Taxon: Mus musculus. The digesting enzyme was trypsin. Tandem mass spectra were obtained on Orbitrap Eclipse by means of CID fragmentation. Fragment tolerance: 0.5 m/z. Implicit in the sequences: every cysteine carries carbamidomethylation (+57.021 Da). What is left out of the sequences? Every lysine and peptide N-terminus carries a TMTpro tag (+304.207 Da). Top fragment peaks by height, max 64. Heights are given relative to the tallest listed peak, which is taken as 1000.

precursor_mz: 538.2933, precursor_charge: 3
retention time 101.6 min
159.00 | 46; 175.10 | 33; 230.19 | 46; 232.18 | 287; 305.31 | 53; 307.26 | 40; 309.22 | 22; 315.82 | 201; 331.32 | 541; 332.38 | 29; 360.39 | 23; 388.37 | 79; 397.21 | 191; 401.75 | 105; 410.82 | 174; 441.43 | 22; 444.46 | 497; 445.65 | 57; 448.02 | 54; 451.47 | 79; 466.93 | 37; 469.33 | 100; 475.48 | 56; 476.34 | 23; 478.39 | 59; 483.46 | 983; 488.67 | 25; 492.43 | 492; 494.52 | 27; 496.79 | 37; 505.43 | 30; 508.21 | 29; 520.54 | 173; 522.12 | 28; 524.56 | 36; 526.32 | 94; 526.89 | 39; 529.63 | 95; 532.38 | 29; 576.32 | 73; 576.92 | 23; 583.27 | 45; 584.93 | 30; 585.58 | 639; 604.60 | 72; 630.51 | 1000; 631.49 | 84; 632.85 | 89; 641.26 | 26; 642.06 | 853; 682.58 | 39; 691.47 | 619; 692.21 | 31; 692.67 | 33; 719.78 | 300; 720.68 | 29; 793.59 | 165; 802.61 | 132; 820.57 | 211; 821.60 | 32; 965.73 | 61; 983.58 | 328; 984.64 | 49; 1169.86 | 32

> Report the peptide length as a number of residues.
Its length is 11 residues.

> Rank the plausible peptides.
GIEDTYWLVGR
Chance of being right: 0.99

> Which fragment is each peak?
232.18 y2
331.32 y3
444.46 y4
630.51 y5
315.82 y5++
793.59 y6
397.21 y6++
448.02 y7++
505.43 y8++
475.48 b2
604.60 b3
820.57 b5
410.82 b5++
983.58 b6
492.43 b6++
585.58 b7++
642.06 b8++
691.47 b9++
719.78 b10++
802.61 b5-H2O
401.75 b5-H2O++
483.46 b6-H2O++
632.85 b8-H2O++
682.58 b9-H2O++
445.65 y4 13C
476.34 b2 13C
631.49 y5 13C
821.60 b5 13C
984.64 b6 13C